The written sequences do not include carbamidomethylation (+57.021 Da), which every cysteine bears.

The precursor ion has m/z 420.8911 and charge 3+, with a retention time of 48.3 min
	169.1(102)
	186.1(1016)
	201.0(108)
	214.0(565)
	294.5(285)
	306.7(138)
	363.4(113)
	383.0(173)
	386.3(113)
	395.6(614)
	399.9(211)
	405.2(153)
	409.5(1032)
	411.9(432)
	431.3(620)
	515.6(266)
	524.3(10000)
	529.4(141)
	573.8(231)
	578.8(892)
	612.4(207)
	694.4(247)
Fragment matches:
395.6 → y7++
431.3 → y8++
524.3 → y9++
573.8 → y10++
214.0 → b2+
186.1 → a2+
Candidate sequences:
1. NVWASDIEAKK, probability 0.99
Elemental formula: C56H89N15O18 | Calculated monoisotopic mass: 1259.6510 Da | Bonds covered: 4 of 10 | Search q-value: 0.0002 | Protein: 5-methyltetrahydropteroyltriglutamate--homocysteine methyltransferase (metE, A6QE38) | Protein's organism: Staphylococcus aureus | Observed mass: 1259.651 Da | Stretches of unproven order: S5-K11

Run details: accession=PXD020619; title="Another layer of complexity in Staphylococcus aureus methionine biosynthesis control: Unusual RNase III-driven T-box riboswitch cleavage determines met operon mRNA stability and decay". The sample derives from Staphylococcus aureus subsp. aureus str. Newman. Digestion protease: trypsin. Fragmentation was carried out by CID. MS2 resolution: low (0.5 m/z tolerance).